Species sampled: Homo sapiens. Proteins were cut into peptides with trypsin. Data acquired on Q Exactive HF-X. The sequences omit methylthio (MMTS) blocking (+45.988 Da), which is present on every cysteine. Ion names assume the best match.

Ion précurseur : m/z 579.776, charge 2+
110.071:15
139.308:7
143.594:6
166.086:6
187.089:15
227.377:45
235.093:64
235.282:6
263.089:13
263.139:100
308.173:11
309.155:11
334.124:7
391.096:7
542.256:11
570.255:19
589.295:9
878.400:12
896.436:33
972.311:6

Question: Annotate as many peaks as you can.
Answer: y1 = 166.086 | y2 = 263.139 | y5 = 589.295 | b2 = 263.089 | b3 = 334.124 | b5 = 570.255 | b8-H2O = 878.400 | a2 = 235.093 | a5 = 542.256 | AVH internal = 308.173 | Imm-H = 110.071

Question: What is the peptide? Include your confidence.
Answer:
1. CIAVHPTQPF (0.99)

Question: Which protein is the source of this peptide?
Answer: Coatomer subunit beta' (COPB2, P35606), residues 104 to 113.

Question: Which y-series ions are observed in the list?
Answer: y1, y2 and y5.

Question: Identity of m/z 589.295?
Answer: Peak at m/z 589.295, assigned y5: the last 5 residues (PTQPF), charge 1+.